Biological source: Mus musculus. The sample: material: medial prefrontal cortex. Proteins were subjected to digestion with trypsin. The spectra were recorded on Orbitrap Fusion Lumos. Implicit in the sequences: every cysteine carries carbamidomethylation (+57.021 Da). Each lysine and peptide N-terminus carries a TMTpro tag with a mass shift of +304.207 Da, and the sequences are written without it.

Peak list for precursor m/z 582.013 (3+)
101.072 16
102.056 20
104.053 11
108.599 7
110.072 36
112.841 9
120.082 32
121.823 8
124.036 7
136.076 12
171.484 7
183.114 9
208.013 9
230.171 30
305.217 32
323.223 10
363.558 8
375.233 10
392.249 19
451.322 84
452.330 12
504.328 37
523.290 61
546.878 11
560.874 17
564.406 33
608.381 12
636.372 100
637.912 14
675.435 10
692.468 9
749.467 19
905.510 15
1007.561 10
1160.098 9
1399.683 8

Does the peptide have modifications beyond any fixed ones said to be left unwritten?
No, nothing to report.

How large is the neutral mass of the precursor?
1743.017 Da. Working: subtract the proton mass 1.00728 from the m/z, then multiply by 3.

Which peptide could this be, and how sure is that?
SMLLSSEQLK (confidence 0.99)

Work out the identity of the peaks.
451.322 → y(1)
564.406 → y(2)
692.468 → y(3)
392.249 → b(1)
523.290 → b(2)
636.372 → b(3)
749.467 → b(4)
675.435 → y(3)-NH3
905.510 → b(6)-H2O
608.381 → a(3)
101.072 → Q immonium
102.056 → E immonium
104.053 → M immonium
305.217 → whole tag

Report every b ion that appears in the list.
b1, b2, b3 and b4.

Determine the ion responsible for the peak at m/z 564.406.
That's y(2) at m/z 564.406, in other words the last 2 residues (LK), charge 1+.

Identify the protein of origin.
Phosphatidylinositol 4,5-bisphosphate 3-kinase catalytic subunit alpha isoform (Pik3ca, P42337), residues 231 to 240.